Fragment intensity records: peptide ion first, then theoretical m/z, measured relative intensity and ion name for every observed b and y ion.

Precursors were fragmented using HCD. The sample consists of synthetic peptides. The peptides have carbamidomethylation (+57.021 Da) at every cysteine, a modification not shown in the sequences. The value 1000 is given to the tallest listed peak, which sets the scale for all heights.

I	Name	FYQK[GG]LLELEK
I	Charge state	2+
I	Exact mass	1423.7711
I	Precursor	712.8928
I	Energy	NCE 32
Mass	INTENSITY	annotation
147.113	610	y1
276.155	490	y2
311.139	340	b2
389.239	730	y3
439.198	240	b3
518.282	680	y4
557.827	130	y8(2+)
631.366	800	y5
639.359	360	y9(2+)
744.450	1000	y6
794.420	150	b5
907.504	170	b6
986.588	990	y7
1036.546	130	b7
1114.647	540	y8
END

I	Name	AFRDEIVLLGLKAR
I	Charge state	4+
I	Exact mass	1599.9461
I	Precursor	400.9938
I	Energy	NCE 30
Mass	INTENSITY	annotation
175.119	140	y1
219.113	30	b2
244.171	30	y4(2+)
245.624	30	b4(2+)
246.156	90	y2
272.682	250	y5(2+)
290.536	30	y8(3+)
310.145	70	b5(2+)
329.224	760	y6(2+)
374.251	210	y3
375.214	30	b3
385.766	880	y7(2+)
435.300	760	y8(2+)
461.621	190	y12(3+)
487.335	110	y4
490.241	120	b4
491.842	70	y9(2+)
510.644	360	y13(3+)
544.357	1000	y5
619.283	740	b5
657.441	590	y6
732.367	220	b6
770.525	140	y7
831.436	30	b7
869.593	10	y8
END

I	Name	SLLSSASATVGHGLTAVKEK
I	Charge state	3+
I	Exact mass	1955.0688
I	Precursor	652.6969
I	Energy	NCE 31
Mass	INTENSITY	annotation
147.113	60	y1
201.123	820	b2
276.155	90	y2
314.207	170	b3
401.239	40	b4
404.250	140	y3
491.788	10	y9(2+)
503.319	40	y4
520.298	40	y10(2+)
569.833	30	y11(2+)
574.356	20	y5
620.356	70	y12(2+)
655.875	70	y13(2+)
675.404	50	y6
699.391	250	y14(2+)
734.910	190	y15(2+)
778.426	410	y16(2+)
821.942	1000	y17(2+)
845.509	110	y8
878.484	680	y18(2+)
982.568	60	y9
1039.589	210	y10
1138.658	80	y11
1239.706	90	y12
1310.743	20	y13
END

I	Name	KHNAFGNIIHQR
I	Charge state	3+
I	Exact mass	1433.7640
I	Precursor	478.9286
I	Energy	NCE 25
Mass	INTENSITY	annotation
175.119	127	y1
220.622	127	y3(2+)
266.161	143	b2
277.164	159	y4(2+)
303.178	175	y2
333.706	64	y5(2+)
380.204	32	b3
385.191	191	b7(2+)
419.238	143	y7(2+)
440.236	921	y3
441.733	349	b8(2+)
451.241	16	b4
492.772	95	y8(2+)
498.275	111	b9(2+)
528.291	111	y9(2+)
553.320	667	y4
566.804	79	b10(2+)
585.312	492	y10(2+)
630.833	32	b11(2+)
653.842	1000	y11(2+)
655.331	32	b6
666.405	79	y5
769.374	191	b7
780.448	32	y6
837.469	79	y7
882.458	159	b8
984.537	32	y8
995.542	32	b9
END

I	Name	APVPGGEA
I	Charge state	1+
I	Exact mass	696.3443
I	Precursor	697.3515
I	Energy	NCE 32
Mass	INTENSITY	annotation
169.097	90	b2
268.166	40	b3
276.119	20	y3
333.140	30	y4
365.218	30	b4
430.193	1000	y5
529.262	30	y6
626.314	20	y7
END